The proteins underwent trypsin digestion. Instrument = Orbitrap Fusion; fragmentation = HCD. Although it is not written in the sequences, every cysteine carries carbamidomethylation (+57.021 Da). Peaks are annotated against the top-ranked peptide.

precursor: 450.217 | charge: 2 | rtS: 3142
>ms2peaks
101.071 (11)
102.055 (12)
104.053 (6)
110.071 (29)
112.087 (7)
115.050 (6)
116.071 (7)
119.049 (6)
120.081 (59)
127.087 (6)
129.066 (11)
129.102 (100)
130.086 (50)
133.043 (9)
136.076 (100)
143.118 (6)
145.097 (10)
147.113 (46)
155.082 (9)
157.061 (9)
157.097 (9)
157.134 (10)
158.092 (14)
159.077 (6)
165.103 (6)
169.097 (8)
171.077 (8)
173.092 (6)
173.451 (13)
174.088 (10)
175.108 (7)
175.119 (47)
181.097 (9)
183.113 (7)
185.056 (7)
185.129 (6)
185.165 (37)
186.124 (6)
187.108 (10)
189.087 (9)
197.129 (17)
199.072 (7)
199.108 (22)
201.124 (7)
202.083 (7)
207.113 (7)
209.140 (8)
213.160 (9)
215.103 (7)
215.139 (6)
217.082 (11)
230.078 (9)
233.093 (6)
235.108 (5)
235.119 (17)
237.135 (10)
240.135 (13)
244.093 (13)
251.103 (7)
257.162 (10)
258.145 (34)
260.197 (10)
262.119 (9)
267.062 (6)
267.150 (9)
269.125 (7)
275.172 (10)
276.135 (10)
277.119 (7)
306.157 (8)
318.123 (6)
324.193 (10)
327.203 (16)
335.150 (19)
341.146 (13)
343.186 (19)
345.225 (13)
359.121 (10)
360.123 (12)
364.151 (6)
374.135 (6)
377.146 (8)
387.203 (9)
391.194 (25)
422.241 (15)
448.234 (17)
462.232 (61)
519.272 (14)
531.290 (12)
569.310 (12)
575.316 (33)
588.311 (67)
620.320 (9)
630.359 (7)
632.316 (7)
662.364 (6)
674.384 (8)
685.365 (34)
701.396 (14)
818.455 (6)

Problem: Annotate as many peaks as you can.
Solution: 147.113 = y(1) +K, 275.172 = y(2) +Q, 422.241 = y(3) +F, 569.310 = y(4) +F, 202.083 = b(2) +NS, 129.102 = y(1)-H2O, 130.086 = y(1)-NH3, 257.162 = y(2)-H2O, 258.145 = y(2)-NH3, 185.056 = b(2)-NH3, 174.088 = a(2), 101.071 = Q immonium, 102.055 = E immonium, 120.081 = F immonium

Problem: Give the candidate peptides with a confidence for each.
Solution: NSEFFQK (prob. 95%)

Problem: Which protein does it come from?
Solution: DNA polymerase III subunit gamma/tau (dnaX, D5RCU7), residues 469 to 475.

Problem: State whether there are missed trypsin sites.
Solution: No site was missed.

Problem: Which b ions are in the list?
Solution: b2.